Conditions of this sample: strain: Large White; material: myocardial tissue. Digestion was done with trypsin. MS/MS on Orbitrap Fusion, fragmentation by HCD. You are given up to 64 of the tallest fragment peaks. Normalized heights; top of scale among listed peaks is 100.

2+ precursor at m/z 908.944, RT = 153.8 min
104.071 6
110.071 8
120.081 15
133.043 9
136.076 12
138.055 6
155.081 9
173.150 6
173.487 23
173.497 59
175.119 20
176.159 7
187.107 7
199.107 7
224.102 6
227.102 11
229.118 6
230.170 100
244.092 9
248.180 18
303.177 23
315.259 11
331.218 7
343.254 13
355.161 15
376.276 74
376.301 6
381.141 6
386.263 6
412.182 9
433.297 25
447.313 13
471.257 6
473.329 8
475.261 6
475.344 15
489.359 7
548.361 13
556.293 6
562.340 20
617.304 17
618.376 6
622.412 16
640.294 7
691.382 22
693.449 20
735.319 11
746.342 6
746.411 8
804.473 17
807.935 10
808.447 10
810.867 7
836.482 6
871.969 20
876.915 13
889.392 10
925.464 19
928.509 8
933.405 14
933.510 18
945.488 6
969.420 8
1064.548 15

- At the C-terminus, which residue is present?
  Lysine, written K.

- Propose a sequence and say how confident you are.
  1. [Acetyl]-ALDGPEQMELEEGK[TMT6plex] (99%)

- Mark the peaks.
  y1+ = 376.276; y2+ = 433.297; y3+ = 562.340; y4+ = 691.382; y5+ = 804.473; y6+ = 933.510; y7+ = 1064.548; internal-PEQ = 355.161; internal-GPEQ = 412.182; whole tag = 230.170

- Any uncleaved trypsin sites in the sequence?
  None present.

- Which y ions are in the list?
  y1, y2, y3, y4, y5, y6 and y7.

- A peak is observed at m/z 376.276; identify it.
  Assignment for m/z 376.276: y1+, i.e. the last residue (K), charge 1+.